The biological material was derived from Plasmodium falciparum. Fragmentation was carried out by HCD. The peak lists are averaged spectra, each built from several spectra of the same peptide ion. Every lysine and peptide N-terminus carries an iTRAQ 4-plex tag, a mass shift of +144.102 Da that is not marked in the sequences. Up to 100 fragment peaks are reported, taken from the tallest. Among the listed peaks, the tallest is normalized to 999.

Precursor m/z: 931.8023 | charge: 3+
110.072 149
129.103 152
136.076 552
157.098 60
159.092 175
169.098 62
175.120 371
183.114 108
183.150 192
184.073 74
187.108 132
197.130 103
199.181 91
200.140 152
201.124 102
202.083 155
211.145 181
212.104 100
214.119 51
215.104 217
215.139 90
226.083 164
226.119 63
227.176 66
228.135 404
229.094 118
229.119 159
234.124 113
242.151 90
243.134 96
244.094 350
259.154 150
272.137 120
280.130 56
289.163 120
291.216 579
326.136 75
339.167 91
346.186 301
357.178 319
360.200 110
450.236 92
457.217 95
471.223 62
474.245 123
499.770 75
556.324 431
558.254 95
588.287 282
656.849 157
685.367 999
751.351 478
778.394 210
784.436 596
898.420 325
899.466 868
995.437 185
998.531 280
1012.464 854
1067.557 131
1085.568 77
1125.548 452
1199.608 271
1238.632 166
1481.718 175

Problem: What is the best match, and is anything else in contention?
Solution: NSPIEVDVSNINELINFYNNANR
Posterior probability: 0.99
Lower-ranked matches: n/a

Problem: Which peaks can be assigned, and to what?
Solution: b5 = 685.367, b7 = 899.466, y8 = 1012.464, b6 = 784.436, imm. Y = 136.076, y6 = 751.351, y9 = 1125.548, b4 = 556.324, internal-NI = 228.135, y1 = 175.120, internal-NE = 244.094, y7 = 898.420, internal-INE = 357.178, b2 = 346.186, y5 = 588.287, b8 = 998.531, b10 = 1199.608, internal-VD = 215.104, internal-PI-CO = 183.150, y8-NH3 = 995.437, internal-PI = 211.145, y12 = 1481.718, y10 = 1238.632, internal-NE-H2O = 226.083, internal-EV = 229.119, internal-SN = 202.083, internal-NI-CO = 200.140, b1 = 259.154, internal-VS = 187.108, b9-H2O = 1067.557, y4 = 474.245, y2 = 289.163, y2-NH3 = 272.137, internal-NN = 229.094, y3 = 360.200, internal-EV-CO = 201.124, internal-IE = 243.134, y4-NH3 = 457.217, internal-INE-H2O = 339.167, internal-LI-CO = 199.181, internal-IE-CO = 215.139, b9 = 1085.568, internal-SN-H2O = 184.073, internal-LI = 227.176, internal-VS-H2O = 169.098, internal-NINE = 471.223